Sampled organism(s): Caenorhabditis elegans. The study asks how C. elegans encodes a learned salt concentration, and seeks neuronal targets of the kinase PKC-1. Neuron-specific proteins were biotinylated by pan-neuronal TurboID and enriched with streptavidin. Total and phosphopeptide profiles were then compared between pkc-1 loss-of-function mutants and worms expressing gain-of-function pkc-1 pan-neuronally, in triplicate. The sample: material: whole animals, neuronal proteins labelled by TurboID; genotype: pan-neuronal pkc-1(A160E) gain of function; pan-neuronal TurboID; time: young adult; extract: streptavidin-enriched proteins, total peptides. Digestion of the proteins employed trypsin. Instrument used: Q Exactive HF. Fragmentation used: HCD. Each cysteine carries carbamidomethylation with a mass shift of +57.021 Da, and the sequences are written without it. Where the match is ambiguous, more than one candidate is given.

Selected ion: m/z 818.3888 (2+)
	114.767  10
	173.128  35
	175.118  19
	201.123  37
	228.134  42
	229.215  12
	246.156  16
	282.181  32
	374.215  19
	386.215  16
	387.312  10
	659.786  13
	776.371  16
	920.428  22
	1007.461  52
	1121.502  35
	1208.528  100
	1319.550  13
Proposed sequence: VTVQSNSGSCEIQAR
How sure: 0.99
Mods: only the fixed ones
Chemical formula: C64H110N22O26S
Monoisotopic mass: 1634.7682 Da
Precursor error: -3.2 ppm
Bond coverage: 9 of 14
Protein: C-type LECtin (hrg-11.3, G5ECR0)
Protein positions: 1272-1286
Taxon: Caenorhabditis elegans
Assigned peaks: 1208.528 y11; 1007.461 y9; 228.134 int(VQ); 201.123 b2; 1121.502 y10; 173.128 a2; 282.181 b3-H2O; 920.428 y8; 374.215 y3; 175.118 y1; 776.371 y6; 246.156 y2; 659.786 y12-H2O^2; 1319.550 y12-NH3